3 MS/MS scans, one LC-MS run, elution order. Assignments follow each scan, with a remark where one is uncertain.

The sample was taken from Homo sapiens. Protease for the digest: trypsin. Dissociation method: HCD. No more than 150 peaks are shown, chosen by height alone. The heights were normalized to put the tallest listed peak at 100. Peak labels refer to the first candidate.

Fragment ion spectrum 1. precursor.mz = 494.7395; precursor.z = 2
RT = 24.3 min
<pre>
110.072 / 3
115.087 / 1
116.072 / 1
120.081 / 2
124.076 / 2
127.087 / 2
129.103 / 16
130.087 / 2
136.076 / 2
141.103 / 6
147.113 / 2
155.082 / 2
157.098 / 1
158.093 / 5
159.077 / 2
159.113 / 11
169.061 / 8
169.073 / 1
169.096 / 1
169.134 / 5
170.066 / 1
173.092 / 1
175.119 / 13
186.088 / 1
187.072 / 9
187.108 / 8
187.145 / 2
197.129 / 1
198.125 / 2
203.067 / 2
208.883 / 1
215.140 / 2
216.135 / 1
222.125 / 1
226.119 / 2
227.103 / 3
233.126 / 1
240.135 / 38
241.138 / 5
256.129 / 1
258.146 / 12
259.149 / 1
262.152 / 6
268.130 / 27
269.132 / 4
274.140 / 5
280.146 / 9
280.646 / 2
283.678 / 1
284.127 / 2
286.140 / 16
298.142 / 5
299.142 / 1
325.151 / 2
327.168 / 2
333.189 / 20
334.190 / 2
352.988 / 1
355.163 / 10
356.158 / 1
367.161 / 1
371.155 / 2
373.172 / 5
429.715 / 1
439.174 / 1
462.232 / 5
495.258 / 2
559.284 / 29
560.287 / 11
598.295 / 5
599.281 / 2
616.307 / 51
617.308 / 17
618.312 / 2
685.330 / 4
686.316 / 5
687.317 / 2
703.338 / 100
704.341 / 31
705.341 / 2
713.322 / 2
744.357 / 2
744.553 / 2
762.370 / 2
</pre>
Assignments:
GP-CO internal: 127.087
GP internal: 155.082
y1-NH3+: 158.093
a2+: 159.077
SV-CO internal: 159.113
b2-H2O+: 169.061
SV-H2O internal: 169.096
y1+: 175.119
b2+: 187.072
SV internal: 187.108
PE internal: 227.103
SVS-H2O internal: 256.129
a3+: 258.146
a3+ isotope: 259.149
y2+: 262.152
b3-H2O+: 268.130
b3-H2O+ isotope: 269.132
SVS internal: 274.140
y5++: 280.146
y5++ isotope: 280.646
GPE internal: 284.127
b3+: 286.140
PEA internal: 298.142
PEA internal isotope: 299.142
y3+: 333.189
y3+ isotope: 334.190
b4-H2O+: 355.163
SGPE internal: 371.155
b4+: 373.172
y4+: 462.232
y5+: 559.284
y5+ isotope: 560.287
y6-H2O+: 598.295
y6-NH3+: 599.281
y6+: 616.307
y6+ isotope: 617.308
y6+ 2nd isotope: 618.312
y7-H2O+: 685.330
y7-NH3+: 686.316
y7-NH3+ isotope: 687.317
y7+: 703.338
y7+ isotope: 704.341
y7+ 2nd isotope: 705.341
Rank 1: [Acetyl]-GSVSGPEASR 99%

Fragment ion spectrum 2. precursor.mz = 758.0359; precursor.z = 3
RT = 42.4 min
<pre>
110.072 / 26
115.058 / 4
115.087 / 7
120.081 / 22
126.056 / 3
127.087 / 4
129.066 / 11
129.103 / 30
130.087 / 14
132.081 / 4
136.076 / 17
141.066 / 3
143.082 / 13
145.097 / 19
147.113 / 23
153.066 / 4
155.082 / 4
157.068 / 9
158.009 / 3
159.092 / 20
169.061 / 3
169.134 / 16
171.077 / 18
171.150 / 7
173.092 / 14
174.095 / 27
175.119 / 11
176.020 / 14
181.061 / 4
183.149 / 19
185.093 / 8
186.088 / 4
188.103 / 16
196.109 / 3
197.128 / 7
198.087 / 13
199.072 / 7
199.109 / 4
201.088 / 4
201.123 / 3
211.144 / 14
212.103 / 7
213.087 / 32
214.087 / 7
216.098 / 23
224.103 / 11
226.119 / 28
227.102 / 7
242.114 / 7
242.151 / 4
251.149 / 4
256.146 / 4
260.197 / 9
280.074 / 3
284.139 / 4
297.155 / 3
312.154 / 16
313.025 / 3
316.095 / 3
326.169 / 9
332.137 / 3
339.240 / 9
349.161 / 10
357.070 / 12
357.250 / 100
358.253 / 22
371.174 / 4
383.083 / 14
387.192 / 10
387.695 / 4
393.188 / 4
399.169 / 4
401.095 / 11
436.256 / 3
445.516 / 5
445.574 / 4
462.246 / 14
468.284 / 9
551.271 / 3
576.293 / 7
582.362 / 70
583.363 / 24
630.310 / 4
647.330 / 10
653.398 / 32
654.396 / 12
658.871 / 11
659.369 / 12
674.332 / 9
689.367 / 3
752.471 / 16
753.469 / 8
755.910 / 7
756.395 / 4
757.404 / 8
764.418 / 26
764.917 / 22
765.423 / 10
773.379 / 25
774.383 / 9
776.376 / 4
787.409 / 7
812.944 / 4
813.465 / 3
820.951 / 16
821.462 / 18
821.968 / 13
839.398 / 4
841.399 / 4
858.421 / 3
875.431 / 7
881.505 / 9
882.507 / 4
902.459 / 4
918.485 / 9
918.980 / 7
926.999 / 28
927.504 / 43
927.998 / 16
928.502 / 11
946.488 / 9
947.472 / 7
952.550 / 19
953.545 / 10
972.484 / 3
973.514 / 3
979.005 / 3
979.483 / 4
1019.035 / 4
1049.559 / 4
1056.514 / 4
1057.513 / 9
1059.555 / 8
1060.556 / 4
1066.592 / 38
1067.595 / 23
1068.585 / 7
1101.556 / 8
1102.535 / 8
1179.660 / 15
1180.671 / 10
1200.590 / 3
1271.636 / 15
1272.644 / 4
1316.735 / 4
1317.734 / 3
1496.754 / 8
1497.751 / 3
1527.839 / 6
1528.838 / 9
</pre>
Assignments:
immonium H: 110.072
y1-H2O+: 129.103
y1-NH3+: 130.087
y1+: 147.113
y2+: 260.197
APQ internal: 297.155
PDL internal: 326.169
y3-H2O+: 339.240
PNH internal: 349.161
y3+: 357.250
y3+ isotope: 358.253
PQPL internal: 436.256
LPNH internal: 462.246
y4-NH3+: 468.284
PNHLN internal: 576.293
y5+: 582.362
y5+ isotope: 583.363
PNHLNA internal: 647.330
y6+: 653.398
y6+ isotope: 654.396
y12++: 658.871
y12++ isotope: 659.369
y7+: 752.471
y7+ isotope: 753.469
y14-NH3++: 755.910
y14++: 764.418
y14++ isotope: 764.917
y14++ 2nd isotope: 765.423
y15++: 820.951
y8+: 881.505
y8+ isotope: 882.507
y17-NH3++: 918.485
y17-NH3++ isotope: 918.980
y17++: 926.999
y17++ isotope: 927.504
y17++ 2nd isotope: 927.998
y17++ 3rd isotope: 928.502
y9+: 952.550
y10-NH3+: 1049.559
y10+: 1066.592
y10+ isotope: 1067.595
y11+: 1179.660
y11+ isotope: 1180.671
y12+: 1316.735
y12+ isotope: 1317.734
y14+: 1527.839
y14+ isotope: 1528.838
Rank 1: [Carbamyl]-N[Deamidated]TC[Carbamidomethyl]PDLPNHLNAEVAPQPLK 80% / [Carbamyl]-NTC[Carbamidomethyl]PDLPNHLNAEVAPQPLK isolated at M+1 10%
A deamidated peptide is hard to tell from a heavier isotope of the unmodified one.

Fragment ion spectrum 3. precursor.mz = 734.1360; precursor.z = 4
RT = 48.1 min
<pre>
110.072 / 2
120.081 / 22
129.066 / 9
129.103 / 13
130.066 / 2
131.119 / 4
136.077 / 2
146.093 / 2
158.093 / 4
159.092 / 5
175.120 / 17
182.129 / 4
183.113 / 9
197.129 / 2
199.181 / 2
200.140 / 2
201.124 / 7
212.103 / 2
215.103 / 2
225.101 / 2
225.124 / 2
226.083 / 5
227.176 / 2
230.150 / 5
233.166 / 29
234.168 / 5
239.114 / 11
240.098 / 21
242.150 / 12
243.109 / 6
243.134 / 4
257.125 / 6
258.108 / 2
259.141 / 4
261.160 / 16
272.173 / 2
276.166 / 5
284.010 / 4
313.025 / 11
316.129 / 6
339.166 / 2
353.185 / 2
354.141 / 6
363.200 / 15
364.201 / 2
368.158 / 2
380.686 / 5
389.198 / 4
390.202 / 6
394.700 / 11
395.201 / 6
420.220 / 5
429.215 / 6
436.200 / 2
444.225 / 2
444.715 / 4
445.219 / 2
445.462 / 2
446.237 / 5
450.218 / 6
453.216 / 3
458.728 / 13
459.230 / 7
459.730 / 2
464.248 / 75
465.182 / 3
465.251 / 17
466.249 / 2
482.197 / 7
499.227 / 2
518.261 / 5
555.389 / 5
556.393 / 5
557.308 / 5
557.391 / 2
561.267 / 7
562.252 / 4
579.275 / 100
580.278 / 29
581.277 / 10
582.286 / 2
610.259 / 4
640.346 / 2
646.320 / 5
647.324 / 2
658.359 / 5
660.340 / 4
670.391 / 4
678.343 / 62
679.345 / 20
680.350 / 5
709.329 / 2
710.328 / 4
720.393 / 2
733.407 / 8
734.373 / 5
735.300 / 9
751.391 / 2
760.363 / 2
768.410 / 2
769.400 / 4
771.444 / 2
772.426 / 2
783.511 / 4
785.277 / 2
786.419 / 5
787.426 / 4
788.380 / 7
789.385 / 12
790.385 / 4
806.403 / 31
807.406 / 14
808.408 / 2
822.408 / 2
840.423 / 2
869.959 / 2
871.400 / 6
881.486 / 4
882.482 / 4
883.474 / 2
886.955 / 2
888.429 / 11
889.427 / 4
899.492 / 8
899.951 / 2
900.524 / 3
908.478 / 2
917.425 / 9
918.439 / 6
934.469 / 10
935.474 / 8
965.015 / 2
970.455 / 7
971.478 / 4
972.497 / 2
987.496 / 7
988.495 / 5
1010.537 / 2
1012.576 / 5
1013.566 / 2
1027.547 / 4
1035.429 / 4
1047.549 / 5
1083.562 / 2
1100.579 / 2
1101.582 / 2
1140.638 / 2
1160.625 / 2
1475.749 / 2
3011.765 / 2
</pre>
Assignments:
immonium F: 120.081
y1-NH3+: 158.093
immonium W: 159.092
y1+: 175.120
LL-CO internal: 199.181
VD internal: 215.103
LE-H2O internal: 225.124
LL internal: 227.176
TK internal: 230.150
a2+: 233.166
a2+ isotope: 234.168
EQ-H2O internal: 240.098
LQ internal: 242.150
QN internal: 243.109
LE internal: 243.134
QQ internal: 257.125
EQ internal: 258.108
y2-NH3+: 259.141
b2+: 261.160
y2+: 276.166
WE internal: 316.129
y3+: 363.200
y3+ isotope: 364.201
b3+: 390.202
y7-H2O++: 394.700
y7-H2O++ isotope: 395.201
WEL internal: 429.215
KWE internal: 444.225
y4-H2O+: 446.237
y8-H2O++: 458.728
y8-H2O++ isotope: 459.230
y8-H2O++ 2nd isotope: 459.730
y4+: 464.248
y4+ isotope: 465.251
y4+ 2nd isotope: 466.249
QQNQ internal: 499.227
b4+: 518.261
KWEL internal: 557.308
y5-H2O+: 561.267
y5-NH3+: 562.252
y5+: 579.275
y5+ isotope: 580.278
y5+ 2nd isotope: 581.277
b5+: 646.320
b5+ isotope: 647.324
y6-H2O+: 660.340
y6+: 678.343
y6+ isotope: 679.345
y6+ 2nd isotope: 680.350
b12-H2O++: 720.393
b6+: 760.363
y7-NH3+: 789.385
y7-NH3+ isotope: 790.385
y7+: 806.403
y7+ isotope: 807.406
y7+ 2nd isotope: 808.408
b7-NH3+: 871.400
b14++: 886.955
b7+: 888.429
b7+ isotope: 889.427
y15-NH3++: 908.478
y8-NH3+: 917.425
y8+: 934.469
y8+ isotope: 935.474
y16-NH3++: 965.015
b8-NH3+: 970.455
b8+: 987.496
b8+ isotope: 988.495
y9+: 1047.549
b9-NH3+: 1083.562
b9+: 1100.579
b9+ isotope: 1101.582
y10+: 1160.625
y12+: 1475.749
Rank 1: FLEQQNQVLQTKWELLQQVDTSTR isolated at M+1 90%